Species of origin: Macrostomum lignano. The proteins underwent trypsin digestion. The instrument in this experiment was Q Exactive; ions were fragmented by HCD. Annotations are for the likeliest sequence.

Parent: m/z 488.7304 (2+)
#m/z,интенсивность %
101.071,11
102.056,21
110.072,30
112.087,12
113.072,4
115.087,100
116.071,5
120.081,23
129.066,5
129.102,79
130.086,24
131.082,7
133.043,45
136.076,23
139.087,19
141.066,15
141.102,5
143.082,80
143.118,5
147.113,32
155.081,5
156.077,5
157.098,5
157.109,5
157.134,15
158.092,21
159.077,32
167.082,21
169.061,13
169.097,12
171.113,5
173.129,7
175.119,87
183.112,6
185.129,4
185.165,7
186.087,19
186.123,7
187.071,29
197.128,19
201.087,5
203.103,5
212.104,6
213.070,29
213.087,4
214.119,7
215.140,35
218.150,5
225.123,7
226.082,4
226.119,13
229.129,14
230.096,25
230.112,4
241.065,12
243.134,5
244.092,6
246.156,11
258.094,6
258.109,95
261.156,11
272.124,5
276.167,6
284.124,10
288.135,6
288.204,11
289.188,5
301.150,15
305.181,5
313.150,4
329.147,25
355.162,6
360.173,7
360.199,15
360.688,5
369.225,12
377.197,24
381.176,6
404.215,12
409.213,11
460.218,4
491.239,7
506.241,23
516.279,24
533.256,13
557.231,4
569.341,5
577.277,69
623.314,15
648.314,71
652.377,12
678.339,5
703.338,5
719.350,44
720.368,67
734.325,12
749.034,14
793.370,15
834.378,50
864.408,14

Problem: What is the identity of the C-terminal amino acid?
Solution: Arginine (R).

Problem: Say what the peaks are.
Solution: y1 +R 175.12, y2 +A 246.16, y3 +M 377.20, y4 +E 506.24, y5 +A 577.28, y6 +A 648.31, y7 +A 719.35, y8 +D 834.38, b2 +AA 143.08, b3 +D 258.11, b4 +A 329.15, y1-18 157.11, y1-17 158.09, y2-17 229.13, a2 115.09, a3 230.11, a4 301.15, int AAA 214.12, int AAE 272.12, immonium E 102.06, immonium R-17 112.09

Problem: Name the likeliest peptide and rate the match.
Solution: AADAAAEMAR - firm, 99%

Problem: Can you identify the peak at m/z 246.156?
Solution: Assignment for m/z 246.156: y2, i.e. the last 2 residues (AR), charge 1+.